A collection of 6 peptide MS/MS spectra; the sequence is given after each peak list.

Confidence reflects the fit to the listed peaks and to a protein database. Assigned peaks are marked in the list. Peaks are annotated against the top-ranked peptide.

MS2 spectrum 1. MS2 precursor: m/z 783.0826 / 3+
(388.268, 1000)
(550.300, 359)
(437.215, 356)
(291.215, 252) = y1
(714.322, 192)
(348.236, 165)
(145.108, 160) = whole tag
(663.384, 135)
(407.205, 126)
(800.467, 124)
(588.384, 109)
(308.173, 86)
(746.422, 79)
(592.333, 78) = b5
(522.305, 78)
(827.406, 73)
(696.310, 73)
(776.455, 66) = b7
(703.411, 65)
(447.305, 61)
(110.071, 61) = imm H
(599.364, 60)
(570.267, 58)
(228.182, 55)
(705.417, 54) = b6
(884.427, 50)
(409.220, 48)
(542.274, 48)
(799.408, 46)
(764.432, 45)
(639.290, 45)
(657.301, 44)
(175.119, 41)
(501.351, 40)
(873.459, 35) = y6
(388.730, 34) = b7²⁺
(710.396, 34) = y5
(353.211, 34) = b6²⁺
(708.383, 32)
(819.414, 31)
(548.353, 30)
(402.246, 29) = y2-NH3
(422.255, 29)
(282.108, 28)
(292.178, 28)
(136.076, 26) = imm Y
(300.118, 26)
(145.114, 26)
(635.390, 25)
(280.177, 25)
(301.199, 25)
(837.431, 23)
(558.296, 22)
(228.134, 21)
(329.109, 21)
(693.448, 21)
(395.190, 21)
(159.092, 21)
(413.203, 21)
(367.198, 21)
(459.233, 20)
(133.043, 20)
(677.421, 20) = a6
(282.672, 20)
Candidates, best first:
#1 [iTRAQ4plex]-HGGPVIAVQVENEYGSFQK[iTRAQ4plex]	90%
Matched intensity: 17%
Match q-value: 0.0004
Taxon: Mus musculus

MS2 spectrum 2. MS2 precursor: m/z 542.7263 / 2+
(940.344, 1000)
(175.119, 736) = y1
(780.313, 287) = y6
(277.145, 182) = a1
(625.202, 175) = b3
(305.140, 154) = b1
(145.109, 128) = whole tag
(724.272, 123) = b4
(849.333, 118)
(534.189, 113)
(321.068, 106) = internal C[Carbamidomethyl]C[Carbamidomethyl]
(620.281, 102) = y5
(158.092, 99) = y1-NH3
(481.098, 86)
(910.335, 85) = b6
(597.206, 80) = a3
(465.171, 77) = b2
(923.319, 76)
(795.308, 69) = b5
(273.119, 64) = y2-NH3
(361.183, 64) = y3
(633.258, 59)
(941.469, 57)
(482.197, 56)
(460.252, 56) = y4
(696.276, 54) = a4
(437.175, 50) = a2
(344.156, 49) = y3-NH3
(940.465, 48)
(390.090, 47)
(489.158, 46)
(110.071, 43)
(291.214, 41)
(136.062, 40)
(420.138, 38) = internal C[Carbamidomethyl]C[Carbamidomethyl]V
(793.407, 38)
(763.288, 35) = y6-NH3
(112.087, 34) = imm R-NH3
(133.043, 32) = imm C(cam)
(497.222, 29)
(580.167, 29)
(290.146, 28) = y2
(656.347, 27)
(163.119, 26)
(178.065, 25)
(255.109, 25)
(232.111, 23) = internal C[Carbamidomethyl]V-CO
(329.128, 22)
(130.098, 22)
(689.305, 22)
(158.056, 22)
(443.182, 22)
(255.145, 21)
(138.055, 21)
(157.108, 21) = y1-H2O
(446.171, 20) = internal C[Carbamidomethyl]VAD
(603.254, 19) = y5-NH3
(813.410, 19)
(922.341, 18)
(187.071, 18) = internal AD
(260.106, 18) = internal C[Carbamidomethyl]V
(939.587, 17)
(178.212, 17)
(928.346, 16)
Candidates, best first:
#1 [iTRAQ4plex]-C[Carbamidomethyl]C[Carbamidomethyl]C[Carbamidomethyl]VADR	99%
Matched intensity: 57%
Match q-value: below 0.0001
Taxon: Mus musculus

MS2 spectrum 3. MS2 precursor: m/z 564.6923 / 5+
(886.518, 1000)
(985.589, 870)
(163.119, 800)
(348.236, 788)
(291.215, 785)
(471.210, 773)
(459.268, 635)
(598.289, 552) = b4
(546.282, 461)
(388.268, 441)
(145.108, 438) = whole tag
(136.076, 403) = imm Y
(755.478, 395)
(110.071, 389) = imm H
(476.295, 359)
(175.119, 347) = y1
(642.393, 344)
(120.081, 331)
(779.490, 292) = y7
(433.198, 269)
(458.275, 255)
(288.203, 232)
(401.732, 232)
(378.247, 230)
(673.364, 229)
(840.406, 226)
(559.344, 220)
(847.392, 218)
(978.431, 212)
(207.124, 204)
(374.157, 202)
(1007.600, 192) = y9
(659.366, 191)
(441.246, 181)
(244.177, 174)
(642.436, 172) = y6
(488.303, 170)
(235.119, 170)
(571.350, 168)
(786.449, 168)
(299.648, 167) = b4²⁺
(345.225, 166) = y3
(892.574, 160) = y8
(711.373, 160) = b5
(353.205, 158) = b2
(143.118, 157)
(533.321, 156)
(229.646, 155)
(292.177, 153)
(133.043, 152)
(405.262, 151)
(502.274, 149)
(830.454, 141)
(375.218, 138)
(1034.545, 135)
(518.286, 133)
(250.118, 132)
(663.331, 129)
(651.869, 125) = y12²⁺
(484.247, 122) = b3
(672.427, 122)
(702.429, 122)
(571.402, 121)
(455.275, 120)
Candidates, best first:
#1 [iTRAQ4plex]-HAMNLEAVNTYEGTHDIHALILGR	99%
Matched intensity: 21%
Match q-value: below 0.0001
Taxon: Mus musculus

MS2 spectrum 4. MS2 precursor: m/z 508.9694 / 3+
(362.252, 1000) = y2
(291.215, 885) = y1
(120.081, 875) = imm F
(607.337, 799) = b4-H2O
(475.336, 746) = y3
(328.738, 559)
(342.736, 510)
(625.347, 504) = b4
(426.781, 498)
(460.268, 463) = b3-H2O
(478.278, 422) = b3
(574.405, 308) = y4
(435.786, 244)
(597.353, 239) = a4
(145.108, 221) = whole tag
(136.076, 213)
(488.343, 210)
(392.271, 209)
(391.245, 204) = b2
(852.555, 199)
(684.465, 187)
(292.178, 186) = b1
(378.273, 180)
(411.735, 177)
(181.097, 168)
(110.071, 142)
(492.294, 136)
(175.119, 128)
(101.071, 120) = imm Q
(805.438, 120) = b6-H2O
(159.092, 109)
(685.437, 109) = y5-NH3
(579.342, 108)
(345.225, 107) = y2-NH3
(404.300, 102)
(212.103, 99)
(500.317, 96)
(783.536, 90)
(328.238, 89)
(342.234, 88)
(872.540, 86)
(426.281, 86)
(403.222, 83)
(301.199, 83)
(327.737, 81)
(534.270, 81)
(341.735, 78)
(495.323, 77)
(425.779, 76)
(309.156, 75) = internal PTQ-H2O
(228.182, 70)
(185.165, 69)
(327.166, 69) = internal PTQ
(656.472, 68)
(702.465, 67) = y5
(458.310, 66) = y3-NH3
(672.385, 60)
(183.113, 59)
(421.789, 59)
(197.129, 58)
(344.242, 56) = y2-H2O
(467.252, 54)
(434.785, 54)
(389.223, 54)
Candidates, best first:
#1 [iTRAQ4plex]-FVSFPTQVLAK[iTRAQ4plex]	99%
Matched intensity: 57%
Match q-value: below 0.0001
Taxon: Mus musculus

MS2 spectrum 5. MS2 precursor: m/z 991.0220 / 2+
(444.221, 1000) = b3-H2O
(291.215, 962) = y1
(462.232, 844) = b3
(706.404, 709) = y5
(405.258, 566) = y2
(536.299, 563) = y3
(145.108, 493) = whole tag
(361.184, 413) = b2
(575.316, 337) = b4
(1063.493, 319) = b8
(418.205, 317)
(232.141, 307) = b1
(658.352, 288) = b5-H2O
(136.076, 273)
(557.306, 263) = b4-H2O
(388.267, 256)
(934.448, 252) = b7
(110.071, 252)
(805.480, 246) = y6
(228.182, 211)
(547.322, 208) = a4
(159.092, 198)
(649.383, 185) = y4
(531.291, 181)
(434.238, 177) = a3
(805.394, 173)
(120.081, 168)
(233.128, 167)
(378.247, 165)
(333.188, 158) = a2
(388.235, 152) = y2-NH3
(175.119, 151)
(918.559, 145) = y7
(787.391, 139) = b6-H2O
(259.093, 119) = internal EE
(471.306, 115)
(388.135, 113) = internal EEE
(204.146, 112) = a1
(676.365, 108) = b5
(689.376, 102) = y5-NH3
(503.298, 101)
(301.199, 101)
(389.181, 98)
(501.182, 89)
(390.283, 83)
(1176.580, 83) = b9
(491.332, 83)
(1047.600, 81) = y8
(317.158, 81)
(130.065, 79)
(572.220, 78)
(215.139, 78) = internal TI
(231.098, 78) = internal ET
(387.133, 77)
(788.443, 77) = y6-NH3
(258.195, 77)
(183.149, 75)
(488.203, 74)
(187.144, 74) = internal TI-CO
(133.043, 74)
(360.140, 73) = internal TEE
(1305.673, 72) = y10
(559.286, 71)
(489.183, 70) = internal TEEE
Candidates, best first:
#1 [iTRAQ4plex]-SETITEEELVGLMNK[iTRAQ4plex]	99%
Matched intensity: 72%
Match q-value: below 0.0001

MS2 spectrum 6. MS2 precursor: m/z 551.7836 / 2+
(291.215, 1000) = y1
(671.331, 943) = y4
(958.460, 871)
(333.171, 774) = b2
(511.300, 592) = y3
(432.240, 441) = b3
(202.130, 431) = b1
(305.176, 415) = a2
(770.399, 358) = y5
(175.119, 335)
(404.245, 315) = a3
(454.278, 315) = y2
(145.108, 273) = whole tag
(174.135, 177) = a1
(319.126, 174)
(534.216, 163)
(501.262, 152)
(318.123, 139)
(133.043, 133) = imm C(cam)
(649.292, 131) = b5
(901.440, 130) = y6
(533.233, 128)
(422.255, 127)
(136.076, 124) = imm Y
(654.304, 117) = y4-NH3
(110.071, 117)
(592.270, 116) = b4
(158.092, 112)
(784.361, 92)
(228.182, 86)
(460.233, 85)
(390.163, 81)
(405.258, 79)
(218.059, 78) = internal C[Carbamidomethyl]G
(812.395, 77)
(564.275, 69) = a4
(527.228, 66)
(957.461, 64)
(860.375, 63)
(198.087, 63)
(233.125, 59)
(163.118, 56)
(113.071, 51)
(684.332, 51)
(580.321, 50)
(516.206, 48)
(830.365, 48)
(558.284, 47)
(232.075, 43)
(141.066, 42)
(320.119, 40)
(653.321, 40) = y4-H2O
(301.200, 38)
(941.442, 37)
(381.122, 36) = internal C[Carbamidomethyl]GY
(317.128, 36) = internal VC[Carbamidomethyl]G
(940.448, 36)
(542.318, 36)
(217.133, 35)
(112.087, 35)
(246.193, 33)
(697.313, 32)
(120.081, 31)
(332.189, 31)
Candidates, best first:
#1 [iTRAQ4plex]-GMVC[Carbamidomethyl]GYK[iTRAQ4plex]	99%
Matched intensity: 64%
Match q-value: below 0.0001
Taxon: Mus musculus

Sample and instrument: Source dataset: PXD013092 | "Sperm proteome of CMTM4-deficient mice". Organism: Mus musculus. Sample details: material: sperm; itraq mix: Cmtm4 knockout and wild type. Proteolysis: trypsin. Measurements were performed with Q Exactive as the instrument.